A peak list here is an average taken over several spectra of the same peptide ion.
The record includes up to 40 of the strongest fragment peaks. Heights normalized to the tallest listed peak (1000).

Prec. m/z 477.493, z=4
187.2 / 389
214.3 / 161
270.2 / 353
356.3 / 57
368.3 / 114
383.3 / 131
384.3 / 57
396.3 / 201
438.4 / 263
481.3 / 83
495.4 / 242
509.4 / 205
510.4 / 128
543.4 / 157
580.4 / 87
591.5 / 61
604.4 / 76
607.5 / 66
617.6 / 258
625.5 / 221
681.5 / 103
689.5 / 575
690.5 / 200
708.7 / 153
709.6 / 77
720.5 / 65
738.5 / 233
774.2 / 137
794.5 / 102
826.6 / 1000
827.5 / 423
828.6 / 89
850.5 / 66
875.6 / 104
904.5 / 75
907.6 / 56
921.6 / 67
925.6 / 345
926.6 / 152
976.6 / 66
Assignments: y8 at 826.6 | y7 at 689.5 | y8 iso1 at 827.5 | b2 at 187.2 | y9 at 925.6 | y12^2 at 617.6 | y7 iso1 at 690.5 | y2-H2O at 214.3 | y14-H2O^2 at 708.7 | y9 iso1 at 926.6 | y15^2 at 774.2 | y4-NH3 at 383.3
Assignment: DASSLLSNGHVHFAAPAGR (prob. 0.90)
Modifications: none
Share of listed intensity explained: 53%
Bond coverage: 6 of 18
Order not fixed by the main ion series: D1-A2, L5-S7, N8-H10, F13-R19

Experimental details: Species sampled: Zea mays. Fragmentation type: HCD. Fragments were measured at unit resolution, so match them within 0.5 m/z.